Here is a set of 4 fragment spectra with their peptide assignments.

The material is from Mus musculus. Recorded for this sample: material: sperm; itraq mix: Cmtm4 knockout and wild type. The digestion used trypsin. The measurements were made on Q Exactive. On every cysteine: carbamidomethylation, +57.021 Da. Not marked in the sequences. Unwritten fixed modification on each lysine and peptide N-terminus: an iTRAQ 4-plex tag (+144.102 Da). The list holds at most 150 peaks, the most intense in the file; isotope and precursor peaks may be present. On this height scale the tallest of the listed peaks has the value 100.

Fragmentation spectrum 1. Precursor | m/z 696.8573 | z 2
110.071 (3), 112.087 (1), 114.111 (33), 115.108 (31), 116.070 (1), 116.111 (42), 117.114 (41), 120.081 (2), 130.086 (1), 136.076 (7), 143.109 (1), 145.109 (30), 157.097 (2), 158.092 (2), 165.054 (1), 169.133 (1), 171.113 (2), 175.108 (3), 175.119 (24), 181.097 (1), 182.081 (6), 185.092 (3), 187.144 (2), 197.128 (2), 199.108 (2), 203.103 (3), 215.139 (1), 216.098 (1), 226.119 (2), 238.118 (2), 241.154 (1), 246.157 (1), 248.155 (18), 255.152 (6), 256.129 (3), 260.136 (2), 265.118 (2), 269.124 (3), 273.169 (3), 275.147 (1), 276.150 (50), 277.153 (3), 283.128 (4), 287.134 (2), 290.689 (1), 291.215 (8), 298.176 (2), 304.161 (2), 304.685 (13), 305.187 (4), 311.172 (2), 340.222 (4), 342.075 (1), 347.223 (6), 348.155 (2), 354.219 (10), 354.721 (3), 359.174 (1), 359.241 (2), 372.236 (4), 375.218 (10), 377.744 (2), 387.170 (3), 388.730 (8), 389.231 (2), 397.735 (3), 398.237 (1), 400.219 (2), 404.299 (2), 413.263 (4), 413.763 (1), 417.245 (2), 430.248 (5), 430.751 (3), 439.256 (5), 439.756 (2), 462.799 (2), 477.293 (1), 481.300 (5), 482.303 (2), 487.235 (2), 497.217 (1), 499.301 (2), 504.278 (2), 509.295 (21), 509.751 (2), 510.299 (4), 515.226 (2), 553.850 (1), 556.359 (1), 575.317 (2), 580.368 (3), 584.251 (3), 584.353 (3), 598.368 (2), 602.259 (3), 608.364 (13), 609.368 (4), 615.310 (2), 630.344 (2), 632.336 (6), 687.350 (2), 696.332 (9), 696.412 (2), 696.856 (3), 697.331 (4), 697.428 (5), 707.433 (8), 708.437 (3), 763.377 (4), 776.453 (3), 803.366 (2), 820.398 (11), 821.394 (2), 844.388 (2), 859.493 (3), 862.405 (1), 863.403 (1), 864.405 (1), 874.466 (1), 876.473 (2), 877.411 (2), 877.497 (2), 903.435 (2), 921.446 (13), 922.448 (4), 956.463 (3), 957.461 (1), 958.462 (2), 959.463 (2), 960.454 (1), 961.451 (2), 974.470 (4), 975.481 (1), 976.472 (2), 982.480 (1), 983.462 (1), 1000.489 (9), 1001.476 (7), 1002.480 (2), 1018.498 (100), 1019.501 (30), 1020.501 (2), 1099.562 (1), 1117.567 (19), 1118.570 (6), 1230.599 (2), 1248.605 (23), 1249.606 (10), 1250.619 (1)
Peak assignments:
Imm-R-NH3: 112.087
reporter: 114.111
reporter: 115.108
reporter: 116.111
reporter: 117.114
whole tag: 145.109
y1-NH3+: 158.092
int. VP-CO: 169.133
int. PT-CO: 171.113
y1+: 175.119
int. PT-H2O: 181.097
int. VP: 197.128
int. PT: 199.108
int. GAS: 216.098
int. PTG-H2O: 238.118
a1+: 248.155
int. PTG: 256.129
b1+: 276.150
b1+ 13C: 277.153
y2-NH3+: 287.134
int. VPT: 298.176
y2+: 304.161
a2+: 347.223
b2+: 375.218
int. PTGM: 387.170
y3-NH3+: 400.219
y3+: 417.245
y4+: 504.278
y10++: 509.751
int. PTGMGA: 515.226
y5+: 575.317
y6-NH3+: 615.310
b5+: 630.344
y6+: 632.336
precursor++: 696.856
y7+: 763.377
y8-NH3+: 803.366
y8+: 820.398
y8+ 13C: 821.394
y9-H2O+: 903.435
y9+: 921.446
y9+ 13C: 922.448
b9-H2O+: 958.462
b9-H2O+ 13C: 959.463
b9+: 976.472
y10-H2O+: 1000.489
y10-NH3+: 1001.476
y10-NH3+ 13C: 1002.480
y10+: 1018.498
y10+ 13C: 1019.501
y10+ 13C2: 1020.501
y11-H2O+: 1099.562
y11+: 1117.567
y11+ 13C: 1118.570
Rank 1: MVPTGMGASLER, confident
Modifications: only the fixed ones
Calculated mass: 1391.7023 Da
Precursor neutral mass: 1391.700 Da
Stretches of unproven order: none

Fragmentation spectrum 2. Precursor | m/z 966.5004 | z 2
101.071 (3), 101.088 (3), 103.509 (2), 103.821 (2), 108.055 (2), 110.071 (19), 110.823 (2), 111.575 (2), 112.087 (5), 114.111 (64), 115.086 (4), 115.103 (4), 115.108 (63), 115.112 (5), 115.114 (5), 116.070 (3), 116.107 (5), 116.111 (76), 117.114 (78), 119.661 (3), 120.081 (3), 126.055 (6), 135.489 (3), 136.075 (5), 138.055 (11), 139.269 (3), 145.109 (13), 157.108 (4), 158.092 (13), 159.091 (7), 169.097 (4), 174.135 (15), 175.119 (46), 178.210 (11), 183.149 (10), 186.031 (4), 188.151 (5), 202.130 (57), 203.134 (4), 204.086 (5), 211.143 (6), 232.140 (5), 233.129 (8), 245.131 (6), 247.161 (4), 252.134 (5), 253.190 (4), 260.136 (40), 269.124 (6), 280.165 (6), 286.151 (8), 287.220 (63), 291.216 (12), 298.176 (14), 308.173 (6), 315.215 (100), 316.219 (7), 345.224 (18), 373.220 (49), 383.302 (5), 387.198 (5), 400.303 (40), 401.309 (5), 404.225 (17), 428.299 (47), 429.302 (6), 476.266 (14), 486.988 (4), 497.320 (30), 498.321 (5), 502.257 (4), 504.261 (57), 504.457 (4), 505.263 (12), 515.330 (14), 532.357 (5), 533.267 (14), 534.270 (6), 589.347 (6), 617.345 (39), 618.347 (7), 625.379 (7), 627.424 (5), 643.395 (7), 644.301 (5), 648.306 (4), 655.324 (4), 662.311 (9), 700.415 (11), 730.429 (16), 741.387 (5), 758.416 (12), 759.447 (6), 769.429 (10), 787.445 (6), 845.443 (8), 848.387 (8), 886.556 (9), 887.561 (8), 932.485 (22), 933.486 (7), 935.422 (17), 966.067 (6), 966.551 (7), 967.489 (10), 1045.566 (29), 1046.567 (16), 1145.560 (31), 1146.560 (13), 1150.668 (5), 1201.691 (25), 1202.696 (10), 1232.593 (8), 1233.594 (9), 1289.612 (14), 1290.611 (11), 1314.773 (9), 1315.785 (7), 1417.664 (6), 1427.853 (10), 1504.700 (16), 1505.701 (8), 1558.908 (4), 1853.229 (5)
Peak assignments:
Imm-Q: 101.071
Imm-R-NH3: 112.087
reporter: 114.111
reporter: 115.103
reporter: 115.108
reporter: 115.112
reporter: 115.114
reporter: 116.107
reporter: 116.111
reporter: 117.114
whole tag: 145.109
y1-H2O+: 157.108
y1-NH3+: 158.092
Imm-W: 159.091
a1+: 174.135
y1+: 175.119
int. PL-CO: 183.149
b1+: 202.130
b1+ 13C: 203.134
int. PL: 211.143
int. SPL-H2O: 280.165
y2-NH3+: 286.151
a2+: 287.220
int. SPL: 298.176
b2+: 315.215
b2+ 13C: 316.219
y3-NH3+: 387.198
a3+: 400.303
a3+ 13C: 401.309
y3+: 404.225
b3+: 428.299
b3+ 13C: 429.302
b4-H2O+: 497.320
b4-H2O+ 13C: 498.321
b4+: 515.330
y4+: 533.267
y4+ 13C: 534.270
b5-H2O+: 625.379
b5+: 643.395
y5-H2O+: 644.301
y5+: 662.311
b6+: 700.415
a7+: 759.447
b7-H2O+: 769.429
b7+: 787.445
y6+: 848.387
y7+: 935.422
y9+: 1145.560
y9+ 13C: 1146.560
y10+: 1232.593
y10+ 13C: 1233.594
y11+: 1289.612
y11+ 13C: 1290.611
y12+: 1417.664
y13+: 1504.700
y13+ 13C: 1505.701
Rank 1: GLLSQGSPLSWEETQR, confident
Modifications: only the fixed ones
Calculated mass: 1930.9870 Da
Precursor neutral mass: 1930.986 Da
Stretches of unproven order: P8-L9, T14-Q15

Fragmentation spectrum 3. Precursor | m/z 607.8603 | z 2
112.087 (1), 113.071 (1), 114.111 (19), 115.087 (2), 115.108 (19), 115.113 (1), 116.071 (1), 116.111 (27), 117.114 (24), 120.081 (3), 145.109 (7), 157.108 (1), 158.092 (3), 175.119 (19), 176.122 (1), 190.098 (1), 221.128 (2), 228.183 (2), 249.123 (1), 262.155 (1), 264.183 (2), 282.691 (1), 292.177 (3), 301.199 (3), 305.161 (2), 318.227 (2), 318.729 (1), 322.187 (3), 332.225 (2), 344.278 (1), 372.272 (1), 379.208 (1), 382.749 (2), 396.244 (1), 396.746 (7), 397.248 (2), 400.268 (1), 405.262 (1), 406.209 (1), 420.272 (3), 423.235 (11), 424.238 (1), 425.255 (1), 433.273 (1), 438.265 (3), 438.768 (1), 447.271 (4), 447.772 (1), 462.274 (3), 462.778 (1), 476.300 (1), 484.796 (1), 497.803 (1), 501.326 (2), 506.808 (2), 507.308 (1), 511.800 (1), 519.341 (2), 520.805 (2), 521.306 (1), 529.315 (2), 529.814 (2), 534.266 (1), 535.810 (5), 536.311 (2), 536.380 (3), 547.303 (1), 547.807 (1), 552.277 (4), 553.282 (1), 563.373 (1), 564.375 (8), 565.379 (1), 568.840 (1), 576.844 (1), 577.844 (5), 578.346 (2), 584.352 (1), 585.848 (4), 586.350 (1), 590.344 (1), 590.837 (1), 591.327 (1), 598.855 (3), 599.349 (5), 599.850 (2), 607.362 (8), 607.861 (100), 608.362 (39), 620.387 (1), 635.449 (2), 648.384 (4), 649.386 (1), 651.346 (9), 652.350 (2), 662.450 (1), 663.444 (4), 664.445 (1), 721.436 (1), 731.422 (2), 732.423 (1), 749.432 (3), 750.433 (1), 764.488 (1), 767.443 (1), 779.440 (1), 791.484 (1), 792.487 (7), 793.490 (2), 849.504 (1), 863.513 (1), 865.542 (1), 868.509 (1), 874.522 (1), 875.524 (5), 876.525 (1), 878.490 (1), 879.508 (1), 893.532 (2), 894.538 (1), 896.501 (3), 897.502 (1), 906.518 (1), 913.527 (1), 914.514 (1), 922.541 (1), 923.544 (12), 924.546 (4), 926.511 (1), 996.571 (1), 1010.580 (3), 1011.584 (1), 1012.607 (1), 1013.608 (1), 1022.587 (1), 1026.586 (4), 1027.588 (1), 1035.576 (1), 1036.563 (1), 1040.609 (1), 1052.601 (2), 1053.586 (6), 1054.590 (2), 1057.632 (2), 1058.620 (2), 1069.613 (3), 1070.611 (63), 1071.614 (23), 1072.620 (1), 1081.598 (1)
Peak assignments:
Imm-R-NH3: 112.087
reporter: 114.111
reporter: 115.108
reporter: 115.113
reporter: 116.111
reporter: 117.114
Imm-F: 120.081
whole tag: 145.109
y1-H2O+: 157.108
y1-NH3+: 158.092
y1+: 175.119
y1+ 13C: 176.122
int. TF-CO: 221.128
int. TF: 249.123
a1+: 264.183
b1+: 292.177
y2-NH3+: 305.161
y2+: 322.187
int. KV-CO: 344.278
int. KV: 372.272
b4++: 396.746
b4++ 13C: 397.248
y3-NH3+: 406.209
y3+: 423.235
y3+ 13C: 424.238
b5-H2O++: 438.265
b5-H2O++ 13C: 438.768
b5++: 447.271
b5++ 13C: 447.772
y6++: 462.274
y6++ 13C: 462.778
b6-H2O++: 511.800
b6++: 520.805
b6++ 13C: 521.306
y4-H2O+: 534.266
a2+: 536.380
y4+: 552.277
y4+ 13C: 553.282
b2+: 564.375
b2+ 13C: 565.379
precursor-H2O++: 598.855
precursor-NH3++: 599.349
precursor-NH3++ 13C: 599.850
precursor++: 607.861
precursor++ 13C: 608.362
a3+: 635.449
y5+: 651.346
y5+ 13C: 652.350
b3+: 663.444
b3+ 13C: 664.445
a4+: 764.488
b4+: 792.487
b4+ 13C: 793.490
a5+: 865.542
b5-H2O+: 875.524
b5-H2O+ 13C: 876.525
b5+: 893.532
b5+ 13C: 894.538
y6-NH3+: 906.518
y6+: 923.544
y6+ 13C: 924.546
a6+: 1012.607
a6+ 13C: 1013.608
b6-H2O+: 1022.587
b6+: 1040.609
Rank 1: FKVETFR, confident
Modifications: only the fixed ones
Calculated mass: 1213.7063 Da
Precursor neutral mass: 1213.706 Da
Stretches of unproven order: none

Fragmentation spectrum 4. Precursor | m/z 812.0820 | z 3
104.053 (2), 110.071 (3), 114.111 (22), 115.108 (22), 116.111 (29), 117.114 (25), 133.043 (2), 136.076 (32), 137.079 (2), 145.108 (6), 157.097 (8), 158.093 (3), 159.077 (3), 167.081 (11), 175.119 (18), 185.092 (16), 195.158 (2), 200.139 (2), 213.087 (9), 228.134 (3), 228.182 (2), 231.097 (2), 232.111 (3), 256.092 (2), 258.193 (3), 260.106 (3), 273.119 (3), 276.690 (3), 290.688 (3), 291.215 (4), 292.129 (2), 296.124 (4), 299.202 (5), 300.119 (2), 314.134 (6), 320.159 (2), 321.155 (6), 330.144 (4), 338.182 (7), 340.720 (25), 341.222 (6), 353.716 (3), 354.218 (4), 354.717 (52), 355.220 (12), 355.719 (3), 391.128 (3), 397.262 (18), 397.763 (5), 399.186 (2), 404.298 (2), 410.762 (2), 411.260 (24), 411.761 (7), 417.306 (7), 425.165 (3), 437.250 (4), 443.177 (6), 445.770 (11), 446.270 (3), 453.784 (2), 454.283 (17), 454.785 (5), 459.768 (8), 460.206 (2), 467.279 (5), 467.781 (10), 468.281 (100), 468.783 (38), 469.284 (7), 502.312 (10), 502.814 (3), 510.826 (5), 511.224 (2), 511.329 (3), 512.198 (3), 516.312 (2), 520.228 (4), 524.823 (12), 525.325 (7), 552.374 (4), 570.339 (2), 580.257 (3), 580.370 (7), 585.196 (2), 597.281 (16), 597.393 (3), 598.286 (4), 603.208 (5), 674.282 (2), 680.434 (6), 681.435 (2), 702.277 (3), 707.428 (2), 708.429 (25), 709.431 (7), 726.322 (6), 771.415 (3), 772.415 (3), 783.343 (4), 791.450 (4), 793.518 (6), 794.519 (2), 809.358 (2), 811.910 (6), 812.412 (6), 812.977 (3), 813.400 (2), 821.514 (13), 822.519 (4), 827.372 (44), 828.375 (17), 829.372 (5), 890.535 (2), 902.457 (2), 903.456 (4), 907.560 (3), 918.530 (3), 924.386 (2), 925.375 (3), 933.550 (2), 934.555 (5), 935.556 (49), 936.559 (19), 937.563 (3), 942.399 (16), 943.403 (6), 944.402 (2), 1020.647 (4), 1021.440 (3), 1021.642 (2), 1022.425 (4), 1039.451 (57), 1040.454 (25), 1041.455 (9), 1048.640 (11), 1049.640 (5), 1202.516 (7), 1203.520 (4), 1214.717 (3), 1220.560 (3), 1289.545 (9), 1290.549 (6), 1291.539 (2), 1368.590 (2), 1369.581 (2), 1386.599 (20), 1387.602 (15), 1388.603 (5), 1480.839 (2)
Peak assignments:
reporter: 114.111
reporter: 115.108
reporter: 116.111
reporter: 117.114
Imm-C(cam): 133.043
Imm-Y: 136.076
Imm-Y 13C: 137.079
whole tag: 145.108
int. PS-CO: 157.097
y1-NH3+: 158.093
int. PS-H2O: 167.081
y1+: 175.119
int. PS: 185.092
int. LN-CO: 200.139
int. PD: 213.087
int. LN: 228.134
int. TE: 231.097
int. CV-CO: 232.111
int. CV: 260.106
b2++: 290.688
int. YQ: 292.129
int. PDT-H2O: 296.124
int. PDT: 314.134
y2-NH3+: 321.155
y2+: 338.182
b3++: 354.717
b3++ 13C: 355.220
b3++ 13C2: 355.719
int. TEC: 391.128
b4++: 411.260
b4++ 13C: 411.761
b1+: 417.306
y3+: 437.250
int. PDTE: 443.177
b5-NH3++: 459.768
b5++: 468.281
b5++ 13C: 468.783
b5++ 13C2: 469.284
y8-H2O++: 511.224
b6-NH3++: 516.312
y8++: 520.228
b6++: 524.823
b6++ 13C: 525.325
a2+: 552.374
y4-NH3+: 580.257
b2+: 580.370
y4+: 597.281
y4+ 13C: 598.286
int. PDTEC: 603.208
a3+: 680.434
a3+ 13C: 681.435
int. PDTECV: 702.277
b3+: 708.429
b3+ 13C: 709.431
y5+: 726.322
a4+: 793.518
a4+ 13C: 794.519
y6-H2O+: 809.358
b4+: 821.514
b4+ 13C: 822.519
y6+: 827.372
y6+ 13C: 828.375
y6+ 13C2: 829.372
a5+: 907.560
b5-NH3+: 918.530
y7-H2O+: 924.386
y7-NH3+: 925.375
b5+: 935.556
b5+ 13C: 936.559
b5+ 13C2: 937.563
y7+: 942.399
y7+ 13C: 943.403
y7+ 13C2: 944.402
a6+: 1020.647
y8-H2O+: 1021.440
a6+ 13C: 1021.642
y8-NH3+: 1022.425
y8+: 1039.451
y8+ 13C: 1040.454
y8+ 13C2: 1041.455
b6+: 1048.640
b6+ 13C: 1049.640
y9+: 1202.516
y9+ 13C: 1203.520
b8-H2O+: 1214.717
y10+: 1289.545
y10+ 13C: 1290.549
y11-H2O+: 1368.590
y11+: 1386.599
y11+ 13C: 1387.602
y11+ 13C2: 1388.603
Rank 1: KYQLNLPSYPDTECVYR, confident
Modifications: only the fixed ones
Calculated mass: 2433.2242 Da
Precursor neutral mass: 2433.224 Da
Stretches of unproven order: none